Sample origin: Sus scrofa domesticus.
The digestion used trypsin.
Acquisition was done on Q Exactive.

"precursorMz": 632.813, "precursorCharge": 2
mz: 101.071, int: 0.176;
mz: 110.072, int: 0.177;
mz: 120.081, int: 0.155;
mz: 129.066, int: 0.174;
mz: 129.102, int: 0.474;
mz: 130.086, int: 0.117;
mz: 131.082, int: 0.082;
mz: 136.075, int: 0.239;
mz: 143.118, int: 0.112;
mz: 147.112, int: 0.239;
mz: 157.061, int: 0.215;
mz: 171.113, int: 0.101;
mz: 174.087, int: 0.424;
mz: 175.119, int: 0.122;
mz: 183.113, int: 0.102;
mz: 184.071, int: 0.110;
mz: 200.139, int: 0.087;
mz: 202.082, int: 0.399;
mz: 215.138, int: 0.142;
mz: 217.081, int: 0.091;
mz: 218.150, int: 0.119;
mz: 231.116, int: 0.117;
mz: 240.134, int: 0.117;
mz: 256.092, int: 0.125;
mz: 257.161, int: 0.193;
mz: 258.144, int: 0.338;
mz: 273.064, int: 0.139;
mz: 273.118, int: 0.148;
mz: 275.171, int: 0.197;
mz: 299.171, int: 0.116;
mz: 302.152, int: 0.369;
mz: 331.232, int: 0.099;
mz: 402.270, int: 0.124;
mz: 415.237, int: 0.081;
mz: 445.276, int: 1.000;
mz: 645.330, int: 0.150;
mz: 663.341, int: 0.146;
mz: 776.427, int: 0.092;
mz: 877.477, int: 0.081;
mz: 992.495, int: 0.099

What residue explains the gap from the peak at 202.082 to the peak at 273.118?
Here the gap is 71.036, a match for alanine (A) with its residue mass of 71.037.

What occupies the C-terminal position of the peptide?
The residue is lysine (K).

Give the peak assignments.
101.071: imm Q
129.102: y1-H2O
130.086: y1-NH3
143.118: GI-CO internal
147.112: y1
171.113: GI internal
174.087: a2
184.071: b2-H2O
202.082: b2
215.138: TL internal
217.081: DT internal
256.092: b3-NH3
257.161: y2-H2O
258.144: y2-NH3
273.118: b3
275.171: y2
299.171: GIQ internal
445.276: y4
663.341: y5
776.427: y6
877.477: y7
992.495: y8

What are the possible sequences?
{"NSADTLW[Dioxidation]GIQK": "strong"}

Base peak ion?
The peak at m/z 445.276 is the ion y4, which here means the last 4 residues (GIQK), charge 1+.

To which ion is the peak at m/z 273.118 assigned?
m/z: 273.118 | Ion: b3 | Description: the first 3 residues (NSA), charge 1+

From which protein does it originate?
L-lactate dehydrogenase B chain (LDHB, P00336), residues 319 to 329 (other genes whose proteins hold it: 4).